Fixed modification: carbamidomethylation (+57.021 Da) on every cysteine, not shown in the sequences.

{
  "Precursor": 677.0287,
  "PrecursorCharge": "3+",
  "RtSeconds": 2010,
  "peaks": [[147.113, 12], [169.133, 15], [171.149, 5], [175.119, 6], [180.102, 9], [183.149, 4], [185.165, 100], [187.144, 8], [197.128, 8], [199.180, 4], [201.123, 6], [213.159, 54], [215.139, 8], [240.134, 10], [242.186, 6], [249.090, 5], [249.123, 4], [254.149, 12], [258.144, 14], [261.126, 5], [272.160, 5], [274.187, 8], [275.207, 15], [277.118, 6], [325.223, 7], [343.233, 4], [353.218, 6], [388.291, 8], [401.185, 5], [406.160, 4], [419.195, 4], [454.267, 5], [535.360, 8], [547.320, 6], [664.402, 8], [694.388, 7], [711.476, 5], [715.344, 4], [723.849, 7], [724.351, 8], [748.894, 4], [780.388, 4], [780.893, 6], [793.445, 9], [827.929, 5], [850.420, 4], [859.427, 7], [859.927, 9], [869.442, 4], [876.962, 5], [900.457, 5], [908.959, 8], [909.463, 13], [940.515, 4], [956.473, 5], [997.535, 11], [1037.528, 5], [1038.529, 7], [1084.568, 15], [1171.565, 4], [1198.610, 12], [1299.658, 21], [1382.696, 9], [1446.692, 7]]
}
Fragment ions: 147.11: y1 +K, 275.21: y2 +K, 388.29: y3 +L, 535.36: y4 +F, 664.40: y5 +E, 793.45: y6 +E, 940.52: y7 +F, 997.54: y8 +G, 1084.57: y9 +S, 1198.61: y10 +N, 1299.66: y11 +T, 1446.69: y12 +M[Oxidation], 723.85: y12++, 780.39: y13++ +L, 859.43: y15++ +GT, 908.96: y16++ +V, 213.16: b2 +LV, 1382.70: y12-CH4SO, 850.42: y15-H2O++, 876.96: y16-CH4SO++, 185.17: a2, 187.14: internal TL-CO, 197.13: internal TL-H2O, 215.14: internal TL, 240.13: internal VGT-H2O, 242.19: internal LK, 249.09: internal M[Oxidation]T, 249.12: internal FE-CO, 254.15: internal GTL-H2O, 258.14: internal VGT, 261.13: internal LM[Oxidation], 272.16: internal GTL, 277.12: internal FE, 406.16: internal FEE, 419.20: internal GTLM[Oxidation], 724.35: y12++ iso1, 780.89: y13++ iso1, 859.93: y15++ iso1, 909.46: y16++ iso1
Hits:
  LVVGTLM[Oxidation]TNSGFEEFLKK | high
Modifications: oxidation on M7 | Formula: C92H149N21O28S | Calculated monoisotopic mass: 2028.0602 Da | Error: +2.0 ppm | Matched intensity: 76% | From protein: Phosphoglucosamine mutase (glmM, B5Y9E8) | Position in protein: 279-296 | Neutral mass: 2028.064 Da | Residues the ladder does not order: L1-V2, G4-T5

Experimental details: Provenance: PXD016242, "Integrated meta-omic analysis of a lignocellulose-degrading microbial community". Experimental condition: organism: SEM1b microbial consortium (Ruminiclostridium thermocellum, Coprothermobacter proteolyticus, Methanothermobacter thermautotrophicus and others); material: cells from culture; medium: spruce cellulose medium; time: 13 h. Enzymatic digestion was performed using trypsin. Tandem mass spectra were obtained on Q Exactive by means of HCD fragmentation.